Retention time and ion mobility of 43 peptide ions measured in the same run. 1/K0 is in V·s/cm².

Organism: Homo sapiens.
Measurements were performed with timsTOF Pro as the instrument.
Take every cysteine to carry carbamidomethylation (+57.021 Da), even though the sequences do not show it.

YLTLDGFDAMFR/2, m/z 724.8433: 92.2 min, 1/K0 1.006
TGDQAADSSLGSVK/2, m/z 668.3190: 28.3 min, 1/K0 0.940
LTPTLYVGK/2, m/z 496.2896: 72.3 min, 1/K0 0.847
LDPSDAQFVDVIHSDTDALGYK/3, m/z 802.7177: 78.1 min, 1/K0 0.952
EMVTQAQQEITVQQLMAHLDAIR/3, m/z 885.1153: 91.8 min, 1/K0 1.079
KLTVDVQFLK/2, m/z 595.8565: 56.2 min, 1/K0 0.953
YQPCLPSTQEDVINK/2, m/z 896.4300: 51.1 min, 1/K0 1.092
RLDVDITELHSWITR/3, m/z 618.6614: 73.3 min, 1/K0 0.930
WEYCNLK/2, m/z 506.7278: 39.3 min, 1/K0 0.861
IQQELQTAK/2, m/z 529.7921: 21.2 min, 1/K0 0.852
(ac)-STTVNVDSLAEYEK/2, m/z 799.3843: 67.7 min, 1/K0 1.087
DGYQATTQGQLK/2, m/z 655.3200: 28.7 min, 1/K0 0.937
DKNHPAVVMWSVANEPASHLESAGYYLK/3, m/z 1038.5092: 70.9 min, 1/K0 1.101
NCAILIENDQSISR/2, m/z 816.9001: 49.4 min, 1/K0 1.050
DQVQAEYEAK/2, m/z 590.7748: 24.9 min, 1/K0 0.915
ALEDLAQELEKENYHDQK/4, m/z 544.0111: 57.8 min, 1/K0 0.832
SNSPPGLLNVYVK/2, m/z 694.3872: 60.9 min, 1/K0 0.996
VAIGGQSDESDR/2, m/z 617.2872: 22.3 min, 1/K0 0.910
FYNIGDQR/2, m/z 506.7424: 36.2 min, 1/K0 0.843
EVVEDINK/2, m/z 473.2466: 26.3 min, 1/K0 0.827
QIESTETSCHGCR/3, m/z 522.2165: 14.1 min, 1/K0 0.813
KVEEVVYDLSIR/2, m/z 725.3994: 54.8 min, 1/K0 1.012
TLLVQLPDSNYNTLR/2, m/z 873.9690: 72.6 min, 1/K0 1.119
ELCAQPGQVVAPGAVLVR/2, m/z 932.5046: 64.5 min, 1/K0 1.151
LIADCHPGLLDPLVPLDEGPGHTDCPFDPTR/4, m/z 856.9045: 85.0 min, 1/K0 0.888
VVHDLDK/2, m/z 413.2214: 4.4 min, 1/K0 0.773
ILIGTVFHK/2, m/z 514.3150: 51.5 min, 1/K0 0.895
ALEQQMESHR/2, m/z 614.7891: 19.7 min, 1/K0 0.904
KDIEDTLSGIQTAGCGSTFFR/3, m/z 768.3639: 72.4 min, 1/K0 0.917
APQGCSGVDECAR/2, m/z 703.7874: 19.8 min, 1/K0 0.965
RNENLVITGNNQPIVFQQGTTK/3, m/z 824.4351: 55.2 min, 1/K0 0.951
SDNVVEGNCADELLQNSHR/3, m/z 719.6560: 47.3 min, 1/K0 0.952
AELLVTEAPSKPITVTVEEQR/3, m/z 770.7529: 61.4 min, 1/K0 1.062
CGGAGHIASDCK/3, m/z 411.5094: 1.9 min, 1/K0 0.777
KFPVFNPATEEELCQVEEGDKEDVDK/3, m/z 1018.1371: 66.0 min, 1/K0 1.114
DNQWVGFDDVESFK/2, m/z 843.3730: 76.8 min, 1/K0 1.092
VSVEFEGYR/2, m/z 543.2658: 45.4 min, 1/K0 0.885
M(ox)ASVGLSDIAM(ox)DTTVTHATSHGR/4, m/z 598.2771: 46.1 min, 1/K0 0.854
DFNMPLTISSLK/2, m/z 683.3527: 81.4 min, 1/K0 0.968
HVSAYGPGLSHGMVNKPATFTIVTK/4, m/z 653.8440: 49.7 min, 1/K0 0.935
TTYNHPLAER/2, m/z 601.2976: 19.6 min, 1/K0 0.905
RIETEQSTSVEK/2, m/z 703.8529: 17.1 min, 1/K0 0.988
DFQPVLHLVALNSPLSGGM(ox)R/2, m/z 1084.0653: 87.1 min, 1/K0 1.238